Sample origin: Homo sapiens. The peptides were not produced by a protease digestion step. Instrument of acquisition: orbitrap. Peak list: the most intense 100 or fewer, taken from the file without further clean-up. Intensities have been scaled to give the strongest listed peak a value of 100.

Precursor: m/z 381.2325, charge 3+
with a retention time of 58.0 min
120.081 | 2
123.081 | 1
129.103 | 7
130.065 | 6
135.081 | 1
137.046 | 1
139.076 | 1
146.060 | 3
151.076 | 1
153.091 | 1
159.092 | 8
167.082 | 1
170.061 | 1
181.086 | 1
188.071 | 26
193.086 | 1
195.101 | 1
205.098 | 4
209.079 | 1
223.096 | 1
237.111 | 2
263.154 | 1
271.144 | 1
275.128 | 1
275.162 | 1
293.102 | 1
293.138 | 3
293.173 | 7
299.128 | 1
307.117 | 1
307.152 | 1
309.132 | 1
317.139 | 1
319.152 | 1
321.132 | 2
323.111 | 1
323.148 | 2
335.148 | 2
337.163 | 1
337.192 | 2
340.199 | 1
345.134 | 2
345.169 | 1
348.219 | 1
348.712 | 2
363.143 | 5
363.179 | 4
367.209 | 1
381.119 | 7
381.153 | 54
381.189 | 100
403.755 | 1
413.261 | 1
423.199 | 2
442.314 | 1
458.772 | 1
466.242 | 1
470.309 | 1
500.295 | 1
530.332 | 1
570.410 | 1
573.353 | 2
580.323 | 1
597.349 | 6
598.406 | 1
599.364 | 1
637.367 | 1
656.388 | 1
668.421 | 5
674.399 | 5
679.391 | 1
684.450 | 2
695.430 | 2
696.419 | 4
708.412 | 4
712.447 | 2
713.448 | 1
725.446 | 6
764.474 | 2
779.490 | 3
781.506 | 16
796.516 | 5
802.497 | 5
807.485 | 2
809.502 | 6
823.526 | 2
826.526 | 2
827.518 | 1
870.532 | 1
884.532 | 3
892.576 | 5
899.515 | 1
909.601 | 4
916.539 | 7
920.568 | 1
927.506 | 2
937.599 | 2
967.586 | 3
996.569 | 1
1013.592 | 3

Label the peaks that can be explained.
W immonium 159.092; y1 205.098; b3 340.199; b7-H2O^2 403.755; y7^2 458.772; int. TRVI 470.309; int. NKTR 500.295; y4 573.353; int. PNKTR 597.349; y5-H2O 656.388; y5 674.399; int. PNKTRV 696.419; b6-NH3 708.412; b6 725.446; y6 802.497; b7-NH3 807.485; y7-NH3 899.515; a8 909.601; y7 916.539; b8-NH3 920.568; b8 937.599; y8-NH3 996.569; y8 1013.592

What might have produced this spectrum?
KPNKTRVIW (secure)

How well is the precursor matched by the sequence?
Calc. m/z 381.2329, error -1.0 ppm.

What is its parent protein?
Large ribosomal subunit protein eL33 (RPL35A, P18077), residues 63 to 71.

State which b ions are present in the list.
b3, b6 and b8.